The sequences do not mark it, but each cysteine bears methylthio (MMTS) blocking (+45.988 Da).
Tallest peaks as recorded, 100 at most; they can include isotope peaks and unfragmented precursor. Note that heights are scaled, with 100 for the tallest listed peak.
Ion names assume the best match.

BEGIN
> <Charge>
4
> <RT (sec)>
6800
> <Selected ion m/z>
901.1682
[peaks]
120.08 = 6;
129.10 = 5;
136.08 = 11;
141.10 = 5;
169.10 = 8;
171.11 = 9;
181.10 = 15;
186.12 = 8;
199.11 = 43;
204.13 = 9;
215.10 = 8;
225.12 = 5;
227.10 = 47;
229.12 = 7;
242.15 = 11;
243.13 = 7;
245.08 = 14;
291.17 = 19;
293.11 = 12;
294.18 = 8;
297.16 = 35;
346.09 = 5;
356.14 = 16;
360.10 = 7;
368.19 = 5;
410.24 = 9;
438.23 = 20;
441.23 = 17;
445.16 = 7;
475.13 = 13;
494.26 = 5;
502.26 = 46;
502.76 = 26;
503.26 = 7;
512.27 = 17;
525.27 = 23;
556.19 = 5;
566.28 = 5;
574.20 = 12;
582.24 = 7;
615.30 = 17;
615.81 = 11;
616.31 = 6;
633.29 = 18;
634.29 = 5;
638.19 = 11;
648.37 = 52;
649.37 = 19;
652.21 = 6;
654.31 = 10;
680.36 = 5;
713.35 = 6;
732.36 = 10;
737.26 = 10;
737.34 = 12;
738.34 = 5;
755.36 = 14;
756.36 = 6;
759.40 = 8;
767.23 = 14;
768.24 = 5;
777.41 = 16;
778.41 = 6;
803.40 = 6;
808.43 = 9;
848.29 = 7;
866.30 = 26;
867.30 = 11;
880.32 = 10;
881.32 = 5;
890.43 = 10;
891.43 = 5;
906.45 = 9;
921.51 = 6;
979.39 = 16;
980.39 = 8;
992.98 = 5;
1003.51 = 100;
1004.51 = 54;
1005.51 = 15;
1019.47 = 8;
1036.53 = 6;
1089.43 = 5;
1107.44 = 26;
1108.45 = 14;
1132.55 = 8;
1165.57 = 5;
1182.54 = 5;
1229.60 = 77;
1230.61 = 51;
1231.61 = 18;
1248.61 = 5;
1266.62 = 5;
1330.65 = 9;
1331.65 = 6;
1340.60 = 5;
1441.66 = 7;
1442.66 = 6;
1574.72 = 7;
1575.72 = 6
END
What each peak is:
204.13 → y2+
291.17 → y3+
438.23 → y4+
648.37 → y6+
777.41 → y7+
906.45 → y8+
1003.51 → y9+
502.26 → y9++
1132.55 → y10+
1229.60 → y11+
615.30 → y11++
1330.65 → y12+
1574.72 → y14+
215.10 → b2+
445.16 → b4+
574.20 → b5+
737.26 → b6+
866.30 → b7+
979.39 → b8+
1107.44 → b9+
129.10 → y1-H2O+
186.12 → y2-H2O+
759.40 → y7-H2O+
1019.47 → y19-NH3++
556.19 → b5-H2O+
848.29 → b7-H2O+
1089.43 → b9-H2O+
141.10 → internal-AP-CO
169.10 → internal-AP
171.11 → internal-PT-CO
181.10 → internal-PT-H2O
199.11 → internal-PT
225.12 → internal-EL-H2O
227.10 → internal-PE
229.12 → internal-LD
242.15 → internal-LQ
243.13 → internal-EL
245.08 → internal-DE
293.11 → internal-EY
297.16 → internal-PAQ
346.09 → internal-DDD
356.14 → internal-EPE
360.10 → internal-DDE
368.19 → internal-APAQ
410.24 → internal-PAQL
441.23 → internal-PTIE
475.13 → internal-DDDE
512.27 → internal-PTIEA
525.27 → internal-PAQLD
566.28 → internal-PEEPI
582.24 → internal-PEPEE
654.31 → internal-PAQLDE
713.35 → internal-PEEPIF
120.08 → imm. F
136.08 → imm. Y
502.76 → y9++ iso1
503.26 → y9++ iso2
615.81 → y11++ iso1
616.31 → y11++ iso2
649.37 → y6+ iso1
778.41 → y7+ iso1
867.30 → b7+ iso1
980.39 → b8+ iso1
1004.51 → y9+ iso1
1005.51 → y9+ iso2
1108.45 → b9+ iso1
1230.61 → y11+ iso1
1231.61 → y11+ iso2
1331.65 → y12+ iso1
1575.72 → y14+ iso1
Candidate: VDDDEYELQPTIEAPAQLDETPEPEEPIFSGK - firm
Modified residues: none
Elemental formula: C158H237N35O61
Error: -2.3 ppm
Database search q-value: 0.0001
Observed mass: 3600.644 Da

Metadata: Sample origin: Marchantia polymorpha. The proteins had been digested by trypsin. Note that the data were acquired on Orbitrap Exploris 480 with HCD fragmentation.